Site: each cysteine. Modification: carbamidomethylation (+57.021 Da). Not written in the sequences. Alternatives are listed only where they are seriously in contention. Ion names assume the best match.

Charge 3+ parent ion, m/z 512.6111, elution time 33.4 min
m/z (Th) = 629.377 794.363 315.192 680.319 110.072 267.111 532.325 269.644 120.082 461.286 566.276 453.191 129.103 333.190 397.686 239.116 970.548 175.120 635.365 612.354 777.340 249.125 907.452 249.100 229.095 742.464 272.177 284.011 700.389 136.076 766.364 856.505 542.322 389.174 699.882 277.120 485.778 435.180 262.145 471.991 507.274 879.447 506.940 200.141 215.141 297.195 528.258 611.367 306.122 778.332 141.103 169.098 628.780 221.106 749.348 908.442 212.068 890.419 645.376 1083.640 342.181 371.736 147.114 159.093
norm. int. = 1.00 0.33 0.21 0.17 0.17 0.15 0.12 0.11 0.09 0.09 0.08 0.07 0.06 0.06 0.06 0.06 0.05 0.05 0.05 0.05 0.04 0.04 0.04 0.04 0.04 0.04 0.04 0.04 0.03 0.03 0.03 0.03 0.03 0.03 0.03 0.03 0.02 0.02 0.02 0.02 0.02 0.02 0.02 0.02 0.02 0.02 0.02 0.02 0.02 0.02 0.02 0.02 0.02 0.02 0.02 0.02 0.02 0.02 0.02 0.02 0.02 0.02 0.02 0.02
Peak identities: 110.072: immonium H | 141.103: internal-PA-CO | 159.093: immonium W | 169.098: internal-PA | 175.120: y1 | 200.141: internal-AK | 229.095: internal-NN | 239.116: a2 | 249.100: b2-H2O | 267.111: b2 | 297.195: internal-PAK | 315.192: y6++ | 333.190: y3 | 342.181: internal-LNN | 371.736: y7++ | 389.174: b6-NH3++ | 397.686: b6++ | 435.180: b3-H2O | 453.191: b3 | 461.286: y4 | 485.778: y9++ | 506.940: prec-NH3+++ | 507.274: prec-NH3+++ isotope | 528.258: internal-WLNN | 532.325: y5 | 542.322: y10++ | 566.276: b4 | 611.367: y6-H2O | 612.354: y6-NH3 | 629.377: y6 | 635.365: y11++ | 680.319: b5 | 699.882: y12++ | 700.389: y12++ isotope | 742.464: y7 | 766.364: a6 | 777.340: b6-NH3 | 794.363: b6 | 856.505: y8 | 890.419: b7-NH3 | 907.452: b7 | 970.548: y9 | 1083.640: y10
Ranked matches:
- HEWLNNLPAKASR (confidence 99%)
PTMs: none; Calculated mass: 1534.8005 Da; Precursor mass error: +7.2 ppm; Backbone bonds with an ion: 11 of 12; Source protein: Myosin light chain kinase 3 (MYLK3, Q32MK0); Neutral mass: 1534.811 Da; Residues the ladder does not order: A11-S12

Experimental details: The sample was prepared from Homo sapiens. The enzyme used for digestion was trypsin. Fragmentation used: HCD.